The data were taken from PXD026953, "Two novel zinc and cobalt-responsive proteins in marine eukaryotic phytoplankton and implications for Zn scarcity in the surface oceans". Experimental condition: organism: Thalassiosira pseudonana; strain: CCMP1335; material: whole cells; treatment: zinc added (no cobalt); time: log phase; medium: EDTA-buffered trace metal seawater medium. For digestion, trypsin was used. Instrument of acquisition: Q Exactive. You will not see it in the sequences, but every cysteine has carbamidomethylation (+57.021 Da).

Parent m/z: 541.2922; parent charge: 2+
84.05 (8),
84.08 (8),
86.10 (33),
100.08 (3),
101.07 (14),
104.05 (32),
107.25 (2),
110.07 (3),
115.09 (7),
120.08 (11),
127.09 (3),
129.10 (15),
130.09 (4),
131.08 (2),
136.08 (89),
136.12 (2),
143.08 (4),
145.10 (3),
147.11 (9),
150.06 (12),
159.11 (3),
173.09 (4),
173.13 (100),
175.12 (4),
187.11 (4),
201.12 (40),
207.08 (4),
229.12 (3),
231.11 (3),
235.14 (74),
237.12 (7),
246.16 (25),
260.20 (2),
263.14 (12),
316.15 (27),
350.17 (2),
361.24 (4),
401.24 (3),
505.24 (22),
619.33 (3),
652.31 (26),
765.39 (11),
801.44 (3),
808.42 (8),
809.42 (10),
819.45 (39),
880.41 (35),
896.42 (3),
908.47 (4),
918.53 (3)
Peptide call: YVSLEETIK 99%
PTMs: none
Elemental formula: C49H80N10O17
Calculated monoisotopic mass: 1080.5703 Da
Share of listed intensity explained: 41%
Source protein: ATP synthase subunit beta, chloroplastic (atpB, A0T0R6)
Residues: 431-439
Order not fixed by the main ion series: Y1-V2
Matched peaks:
147.11	y(1)
260.20	y(2)
361.24	y(3)
619.33	y(5)
819.45	y(7)
263.14	b(2)
350.17	b(3)
129.10	y(1)-H2O
130.09	y(1)-NH3
801.44	y(7)-H2O
235.14	a(2)
84.05	immonium E-H2O
84.08	immonium K-NH3
86.10	immonium L/I
136.08	immonium Y